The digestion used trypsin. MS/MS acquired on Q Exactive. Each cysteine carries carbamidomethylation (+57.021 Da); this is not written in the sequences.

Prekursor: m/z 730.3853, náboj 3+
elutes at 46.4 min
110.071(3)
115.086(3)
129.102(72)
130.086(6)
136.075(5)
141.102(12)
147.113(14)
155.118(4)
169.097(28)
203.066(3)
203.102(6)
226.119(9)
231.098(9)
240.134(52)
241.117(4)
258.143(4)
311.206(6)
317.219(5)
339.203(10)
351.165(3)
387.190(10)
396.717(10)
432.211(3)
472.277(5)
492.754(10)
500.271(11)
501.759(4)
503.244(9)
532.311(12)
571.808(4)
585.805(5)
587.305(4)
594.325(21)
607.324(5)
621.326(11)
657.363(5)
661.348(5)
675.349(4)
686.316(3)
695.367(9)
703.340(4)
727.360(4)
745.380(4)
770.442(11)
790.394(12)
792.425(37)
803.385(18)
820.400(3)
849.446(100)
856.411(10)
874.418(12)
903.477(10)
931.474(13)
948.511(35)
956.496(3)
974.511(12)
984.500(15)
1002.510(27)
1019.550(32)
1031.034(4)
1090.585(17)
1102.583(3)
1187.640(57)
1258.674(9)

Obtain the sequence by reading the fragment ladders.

Neutral mass 2188.134 Da (precursor m/z 730.3853, 3+).

Take water plus a proton (19.018) as the start and read the y series from the C-terminus:
y1 147.113: +128.095 = K
y3 317.219: +170.106 = tentatively A + V, or G + L/I, order unknown
y5 532.311: +215.092 = tentatively N + T, or Q + S, order unknown
y6 695.367: +163.056 = Y
y7 792.425: +97.058 = P
y8 849.446: +57.021 = G
y9 948.511: +99.065 = V
y10 1019.550: +71.039 = A
y11 1090.585: +71.035 = A
y12 1187.640: +97.055 = P
y13 1258.674: +71.034 = A
Difference between MH+ and the last y ion: 930.47 = a gap of unknown composition

In the b series, reading runs from the N-terminus and begins at a proton (1.007):
b2 258.143: +257.136 = tentatively A + W, or E + K, or R + T, order unknown
b3 387.190: +129.047 = E
b4 500.271: +113.081 = L/I
b5 587.305: +87.034 = S
b7 803.385: +216.080 = tentatively D + T, or E + S, order unknown
b8 931.474: +128.089 = K
b9 1002.510: +71.036 = A

The steps fix <257.136>ELS<216.080>KAPAAVGPY<215.092><170.106>K, where a mass stands for residues that they leave open. Read L as L or I.

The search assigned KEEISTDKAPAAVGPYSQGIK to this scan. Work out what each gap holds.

- KE: calculated 257.138, observed 257.136
- TD: calculated 216.075, observed 216.080
- SQ: calculated 215.091, observed 215.092
- GI: calculated 170.106, observed 170.106
Its calculated mass is 2188.138 Da, and the precursor gives 2188.134.

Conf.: very strong
Fragment matches:
129.10 y1-H2O
130.09 y1-NH3
136.08 immonium Y
141.10 internal-AP-CO
147.11 y1
169.10 internal-AP
240.13 b2-H2O
241.12 b2-NH3
258.14 b2
317.22 y3
339.20 internal-PAAV
387.19 b3
396.72 y7²⁺
432.21 internal-STDK
472.28 a4
492.75 b9-H2O²⁺
500.27 b4
501.76 b9²⁺
532.31 y5
585.81 b11²⁺
587.31 b5
594.33 y12²⁺
621.33 b12²⁺
695.37 y6
792.43 y7
803.39 b7
849.45 y8
903.48 a8
931.47 b8
948.51 y9
974.51 a9
984.50 b9-H2O
1002.51 b9
1019.55 y10
1031.03 y20²⁺
1090.59 y11
1187.64 y12
1258.67 y13